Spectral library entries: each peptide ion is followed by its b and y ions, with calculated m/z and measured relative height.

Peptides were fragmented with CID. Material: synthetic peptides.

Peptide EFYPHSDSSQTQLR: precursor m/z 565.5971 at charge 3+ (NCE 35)
175.119/5 [y1]
208.634/1 [y3 2+]
259.158/11 [y4 2+]
277.118/3 [b2]
288.203/17 [y2]
323.188/15 [y5 2+]
337.650/1 [b5 2+]
366.704/5 [y6 2+]
381.166/1 [b6 2+]
410.220/3 [y7 2+]
416.262/26 [y3]
438.680/1 [b7 2+]
440.182/2 [b3]
467.733/7 [y8 2+]
482.196/1 [b8 2+]
511.249/2 [y9 2+]
517.309/100 [y4]
525.712/6 [b9 2+]
537.234/1 [b4]
579.779/6 [y10 2+]
589.741/2 [b10 2+]
628.305/54 [y11 2+]
640.265/2 [b11 2+]
645.368/30 [y5]
674.293/1 [b5]
704.294/2 [b12 2+]
709.837/36 [y12 2+]
732.400/4 [y6]
760.836/1 [b13 2+]
761.325/1 [b6]
783.371/1 [y13 2+]
819.432/2 [y7]
876.352/1 [b7]
934.459/1 [y8]
963.384/1 [b8]
1021.491/1 [y9]
1050.416/1 [b9]
1178.475/1 [b10]
1407.581/1 [b12]

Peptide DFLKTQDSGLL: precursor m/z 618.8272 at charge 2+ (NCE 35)
245.186/4 [y2]
263.103/20 [b2]
302.207/2 [y3]
303.168/1 [b5 2+]
367.198/1 [b6 2+]
376.187/19 [b3]
389.239/7 [y4]
424.711/1 [b7 2+]
431.237/1 [y8 2+]
468.227/1 [b8 2+]
487.779/12 [y9 2+]
496.738/15 [b9 2+]
504.266/21 [y5]
504.282/21 [b4]
553.280/100 [b10 2+]
561.314/2 [y10 2+]
605.329/4 [b5]
632.325/3 [y6]
733.373/43 [y7]
733.388/43 [b6]
848.415/14 [b7]
861.468/36 [y8]
935.447/8 [b8]
974.552/29 [y9]
992.468/54 [b9]
1105.552/19 [b10]
1121.620/1 [y10]

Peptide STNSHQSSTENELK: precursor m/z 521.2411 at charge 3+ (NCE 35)
147.113/1 [y1]
189.087/10 [b2]
195.123/1 [y3 2+]
252.145/1 [y4 2+]
260.197/7 [y2]
303.130/1 [b3]
316.666/1 [y5 2+]
328.143/1 [b6 2+]
367.190/5 [y6 2+]
371.659/5 [b7 2+]
389.239/2 [y3]
390.162/1 [b4]
410.706/2 [y7 2+]
415.175/5 [b8 2+]
454.222/1 [y8 2+]
465.699/2 [b9 2+]
503.282/54 [y4]
518.251/1 [y9 2+]
527.221/1 [b5]
586.781/9 [y10 2+]
587.242/9 [b11 2+]
630.297/18 [y11 2+]
632.325/10 [y5]
651.763/7 [b12 2+]
655.279/1 [b6]
687.318/100 [y12 2+]
708.305/2 [b13 2+]
733.373/18 [y6]
737.842/8 [y13 2+]
820.405/7 [y7]
829.344/2 [b8]
907.437/4 [y8]
930.391/1 [b9]
1035.495/1 [y9]
1173.477/1 [b11]

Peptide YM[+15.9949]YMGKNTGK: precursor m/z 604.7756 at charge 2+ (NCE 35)
204.134/3 [y2]
274.164/1 [y5 2+]
305.182/6 [y3]
311.106/25 [b2]
368.195/1 [y7 2+]
419.225/13 [y4]
449.726/14 [y8 2+]
474.169/25 [b3]
523.244/27 [y9 2+]
531.723/1 [b9 2+]
547.320/5 [y5]
605.210/1 [b4]
662.231/2 [b5]
735.382/29 [y7]
790.326/3 [b6]
898.445/100 [y8]
904.369/3 [b7]
1005.417/4 [b8]
1045.480/1 [y9]
1062.438/5 [b9]

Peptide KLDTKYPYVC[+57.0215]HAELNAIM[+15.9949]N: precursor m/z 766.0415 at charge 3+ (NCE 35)
242.186/1 [b2]
280.096/7 [y2]
357.213/1 [b3]
375.213/1 [b6 2+]
393.180/2 [y3]
458.261/1 [b4]
464.217/1 [y4]
505.271/1 [b8 2+]
554.805/1 [b9 2+]
578.260/1 [y5]
586.356/1 [b5]
594.760/1 [y10 2+]
634.821/1 [b10 2+]
691.344/2 [y6]
703.350/1 [b11 2+]
738.869/4 [b12 2+]
749.419/2 [b6]
774.353/1 [y13 2+]
803.390/4 [b13 2+]
820.387/1 [y7]
846.472/1 [b7]
855.884/1 [y14 2+]
859.932/7 [b14 2+]
891.424/1 [y8]
916.954/10 [b15 2+]
952.472/24 [b16 2+]
970.456/4 [y16 2+]
1009.014/100 [b17 2+]
1009.535/100 [b8]
1027.969/1 [y17 2+]
1028.483/1 [y9]
1082.532/25 [b18 2+]
1084.511/3 [y18 2+]
1108.604/1 [b9]
1188.514/1 [y10]
1268.634/1 [b10]
1287.582/1 [y11]
1405.693/1 [b11]
1476.730/1 [b12]
1547.698/1 [y13]
1605.773/1 [b13]

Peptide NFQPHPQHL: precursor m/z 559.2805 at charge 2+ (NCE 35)
262.119/9 [b2]
269.161/5 [y2]
312.648/1 [b5 2+]
316.169/2 [y5 2+]
361.174/1 [b6 2+]
364.696/1 [y6 2+]
390.177/32 [b3]
397.219/1 [y3]
428.725/7 [y7 2+]
487.230/2 [b4]
493.733/17 [b8 2+]
494.272/47 [y4]
502.259/26 [y8 2+]
624.289/21 [b5]
631.331/3 [y5]
721.342/1 [b6]
728.384/100 [y6]
849.400/5 [b7]
856.442/5 [y7]
986.459/1 [b8]
1003.511/1 [y8]